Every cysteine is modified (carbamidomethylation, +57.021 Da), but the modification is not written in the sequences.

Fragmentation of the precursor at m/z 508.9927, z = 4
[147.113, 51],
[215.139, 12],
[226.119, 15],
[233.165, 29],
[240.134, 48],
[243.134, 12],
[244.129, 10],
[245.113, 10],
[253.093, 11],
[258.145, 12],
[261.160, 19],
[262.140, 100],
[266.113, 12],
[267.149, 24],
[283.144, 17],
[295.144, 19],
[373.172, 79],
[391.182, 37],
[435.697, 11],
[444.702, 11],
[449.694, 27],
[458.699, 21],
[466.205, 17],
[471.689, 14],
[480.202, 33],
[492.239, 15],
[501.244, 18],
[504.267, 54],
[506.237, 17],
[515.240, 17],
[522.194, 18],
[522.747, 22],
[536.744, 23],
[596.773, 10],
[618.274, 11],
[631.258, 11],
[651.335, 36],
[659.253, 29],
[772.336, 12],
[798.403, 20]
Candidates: {"(+43.01)-EKPGDHDHIYFFLEDK": 0.25}
Fragment annotation: y1 147.113 | internal LE-CO 215.139 | internal FL-CO 233.165 | internal LE 243.134 | y2-H2O 244.129 | y2-NH3 245.113 | internal DH 253.093 | internal FL 261.160 | y2 262.140 | internal FF-CO 267.149 | internal FF 295.144 | y3-H2O 373.172 | y3 391.182 | b8-NH3^2 471.689 | b8^2 480.202 | y4 504.267 | internal PGDHD 522.194 | b9^2 536.744 | b10^2 618.274 | y5 651.335 | internal PGDHDH 659.253 | y6 798.403

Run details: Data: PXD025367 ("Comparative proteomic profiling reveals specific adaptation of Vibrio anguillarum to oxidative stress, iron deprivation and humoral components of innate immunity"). Digestion was done with trypsin. Peptides were fragmented with HCD and the spectra were recorded on Q Exactive.